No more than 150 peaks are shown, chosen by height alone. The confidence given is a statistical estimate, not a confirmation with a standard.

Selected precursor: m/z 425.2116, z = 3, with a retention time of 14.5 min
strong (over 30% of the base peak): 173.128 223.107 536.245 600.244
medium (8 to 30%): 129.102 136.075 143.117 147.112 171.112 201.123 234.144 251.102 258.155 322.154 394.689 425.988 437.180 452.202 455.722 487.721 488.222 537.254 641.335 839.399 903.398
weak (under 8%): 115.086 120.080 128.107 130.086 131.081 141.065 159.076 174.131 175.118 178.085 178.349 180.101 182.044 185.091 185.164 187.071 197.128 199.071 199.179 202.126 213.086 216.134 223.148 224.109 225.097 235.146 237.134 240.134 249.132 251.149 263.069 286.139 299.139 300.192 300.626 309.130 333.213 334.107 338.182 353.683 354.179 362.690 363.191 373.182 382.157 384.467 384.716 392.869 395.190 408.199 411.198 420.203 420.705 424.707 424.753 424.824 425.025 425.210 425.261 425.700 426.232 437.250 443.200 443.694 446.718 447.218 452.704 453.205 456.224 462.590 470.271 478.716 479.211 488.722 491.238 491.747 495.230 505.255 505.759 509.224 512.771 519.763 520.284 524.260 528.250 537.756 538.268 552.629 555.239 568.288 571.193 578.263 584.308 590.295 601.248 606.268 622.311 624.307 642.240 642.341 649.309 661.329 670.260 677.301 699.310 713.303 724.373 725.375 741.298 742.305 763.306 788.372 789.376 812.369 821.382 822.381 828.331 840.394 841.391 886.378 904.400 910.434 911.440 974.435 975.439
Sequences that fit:
1) SLVADM[+15.9949]GNHVSK (99%)
Molecular formula: C52H88N16O19S
Monoisotopic mass: 1272.6132 Da
Error: -0.2 ppm
Order taken from the database: S1-L2
Fragment annotation: 129.102 (y(1)-18); 130.086 (y(1)-17); 147.112 (y(1)); 173.128 (a(2)); 174.131 (a(2) isotope); 201.123 (b(2)); 202.126 (b(2) isotope); 216.134 (y(2)-18); 234.144 (y(2)); 235.146 (y(2) isotope); 286.139 (internal-VAD); 300.192 (b(3)); 309.130 (internal-GNH); 333.213 (y(3)); 334.107 (internal-ADM[+15.9949]); 362.690 (y(7)-64(2+)); 363.191 (y(7)-64(2+) isotope); 394.689 (y(7)(2+)); 395.190 (y(7)(2+) isotope); 408.199 (internal-GNHV); 420.203 (y(8)-64(2+)); 420.705 (y(8)-64(2+) isotope); 425.210 (p(3+)); 443.200 (y(8)-18(2+)); 443.694 (y(8)-17(2+)); 452.202 (y(8)(2+)); 452.704 (y(8)(2+) isotope); 453.205 (y(8)(2+) 2nd isotope); 455.722 (y(9)-64(2+)); 456.224 (y(9)-64(2+) isotope); 470.271 (y(4)); 478.716 (y(9)-18(2+)); 479.211 (y(9)-17(2+)); 487.721 (y(9)(2+)); 488.222 (y(9)(2+) isotope); 488.722 (y(9)(2+) 2nd isotope); 528.250 (y(10)-18(2+)); 584.308 (y(5)); 624.307 (y(6)-17); 641.335 (y(6)); 642.341 (y(6) isotope); 724.373 (y(7)-64); 725.375 (y(7)-64 isotope); 788.372 (y(7)); 789.376 (y(7) isotope); 839.399 (y(8)-64); 886.378 (y(8)-17); 903.398 (y(8)); 904.400 (y(8) isotope); 910.434 (y(9)-64); 911.440 (y(9)-64 isotope); 974.435 (y(9)); 975.439 (y(9) isotope)

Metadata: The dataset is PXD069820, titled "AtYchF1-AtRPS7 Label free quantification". The sample was sourced from Arabidopsis thaliana. Experimental condition: material: whole seedlings; time: 11 days old. Enzymatic digestion was performed using trypsin. MS/MS on Orbitrap Fusion Lumos, fragmentation by HCD.